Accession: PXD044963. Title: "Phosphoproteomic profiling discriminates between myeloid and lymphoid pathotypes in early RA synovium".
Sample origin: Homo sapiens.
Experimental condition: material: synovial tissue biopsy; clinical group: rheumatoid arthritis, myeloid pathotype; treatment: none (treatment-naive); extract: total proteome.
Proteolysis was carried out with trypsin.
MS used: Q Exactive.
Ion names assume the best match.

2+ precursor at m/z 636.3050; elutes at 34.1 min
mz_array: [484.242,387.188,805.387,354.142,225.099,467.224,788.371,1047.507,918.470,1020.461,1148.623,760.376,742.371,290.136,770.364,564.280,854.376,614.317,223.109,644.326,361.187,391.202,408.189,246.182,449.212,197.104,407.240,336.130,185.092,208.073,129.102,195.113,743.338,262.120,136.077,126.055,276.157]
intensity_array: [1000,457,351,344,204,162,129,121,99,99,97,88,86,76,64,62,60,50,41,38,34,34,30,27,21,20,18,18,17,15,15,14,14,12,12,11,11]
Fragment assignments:
y3: 290.136
y4: 387.188
y5: 484.242
y8: 805.387
y9: 918.470
y10: 1047.507
b2: 225.099
b3: 354.142
b4: 467.224
b5: 564.280
b7: 788.371
b3-H2O: 336.130
b4-H2O: 449.212
b7-H2O: 770.364
a2: 197.104
a7: 760.376
internal PS: 185.092
internal PP: 195.113
Sequence: SHELPSHPPPSS
Chance of being right: 99%
Alternatives: nothing close
Modified residues: none
Molecular formula: C55H82N16O19
Calculated mass: 1270.5942 Da
Error: +1.0 ppm
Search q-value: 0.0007
Measured neutral mass: 1270.595 Da
Stretches of unproven order: S1-H2, S6-H7, P10-S12